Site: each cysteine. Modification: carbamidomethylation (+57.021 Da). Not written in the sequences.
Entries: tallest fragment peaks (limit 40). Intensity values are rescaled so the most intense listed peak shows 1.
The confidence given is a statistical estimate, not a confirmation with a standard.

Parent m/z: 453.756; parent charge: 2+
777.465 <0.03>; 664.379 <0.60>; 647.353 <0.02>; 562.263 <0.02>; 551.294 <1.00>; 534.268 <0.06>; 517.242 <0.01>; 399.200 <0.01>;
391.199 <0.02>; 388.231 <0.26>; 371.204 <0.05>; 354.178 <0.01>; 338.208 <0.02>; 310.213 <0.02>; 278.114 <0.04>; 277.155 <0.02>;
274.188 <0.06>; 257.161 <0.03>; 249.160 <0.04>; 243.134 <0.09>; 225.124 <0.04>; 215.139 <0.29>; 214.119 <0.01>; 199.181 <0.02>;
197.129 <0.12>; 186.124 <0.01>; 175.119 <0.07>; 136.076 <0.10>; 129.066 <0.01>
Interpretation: ELIYNVR (99%)
Elemental formula: C41H67N11O12 | Calculated monoisotopic mass: 905.4971 Da | Bonds covered: 6 of 6 | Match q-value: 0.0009 | Species: Trichoplusia ni | Neutral mass: 905.497 Da
Annotation:
mz,ion
136.076,immonium Y
175.119,y1
186.124,int. NV-CO
214.119,int. NV
215.139,a2
225.124,b2-H2O
243.134,b2
249.160,int. IY-CO
257.161,y2-NH3
274.188,y2
277.155,int. IY
278.114,int. YN
338.208,b3-H2O
371.204,y3-NH3
388.231,y3
391.199,int. IYN
534.268,y4-NH3
551.294,y4
647.353,y5-NH3
664.379,y5
777.465,y6

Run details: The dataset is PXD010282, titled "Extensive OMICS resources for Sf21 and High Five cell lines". The study covers Spodoptera frugiperda and Trichoplusia ni. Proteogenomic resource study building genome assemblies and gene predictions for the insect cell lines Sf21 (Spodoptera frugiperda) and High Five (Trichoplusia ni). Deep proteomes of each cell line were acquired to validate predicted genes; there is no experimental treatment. Conditions of this sample: strain: High Five; material: cells; extract: tryptic peptides, high pH reversed-phase prefractionated; method: MaxQuant Andromeda peak list, HCD FTMS. The digest was prepared with trypsin. Where isotope peaks gave a fragment's charge, it was converted to its singly charged m/z.